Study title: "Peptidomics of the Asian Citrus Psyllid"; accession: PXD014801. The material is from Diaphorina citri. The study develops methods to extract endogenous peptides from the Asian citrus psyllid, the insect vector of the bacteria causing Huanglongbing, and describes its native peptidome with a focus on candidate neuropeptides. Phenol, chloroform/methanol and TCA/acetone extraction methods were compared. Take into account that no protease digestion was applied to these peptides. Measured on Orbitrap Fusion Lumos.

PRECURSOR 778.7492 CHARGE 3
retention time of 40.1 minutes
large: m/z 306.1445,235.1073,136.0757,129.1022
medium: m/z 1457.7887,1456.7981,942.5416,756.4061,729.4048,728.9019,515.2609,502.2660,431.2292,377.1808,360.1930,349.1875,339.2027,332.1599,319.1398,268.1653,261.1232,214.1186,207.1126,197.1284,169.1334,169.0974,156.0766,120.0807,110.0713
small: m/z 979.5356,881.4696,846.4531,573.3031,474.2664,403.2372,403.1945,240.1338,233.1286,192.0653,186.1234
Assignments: {"imm. H": 110.0713, "imm. Y": 136.0757, "y1": 156.0766, "int AP": 169.0974, "int PV-CO": 169.1334, "int PV": 197.1284, "a2": 207.1126, "int AAA": 214.1186, "b2": 235.1073, "int AAP": 240.1338, "int APV": 268.1653, "b3": 306.1445, "y2": 319.1398, "int YAP": 332.1599, "int AAPV": 339.2027, "a4": 349.1875, "int PVY": 360.1930, "b4": 377.1808, "int AYAP": 403.1945, "int PVAY": 431.2292, "int PVAYA": 502.2660, "y4": 515.2609, "b6": 573.3031, "y14++": 728.9019, "y14++ iso1": 729.4048, "y7": 756.4061, "y17++": 881.4696, "y19++": 979.5356, "y14": 1456.7981}
Interpretation: YAAAPVAYAPAYAAKVAAVPVYH
Probability correct: 0.90
Modified residues: none; Precursor error: +2.1 ppm; Backbone bonds with an ion: 9 of 22; Protein match: Cuticle protein 7-like (LOC103519424, A0A1S3DIR9)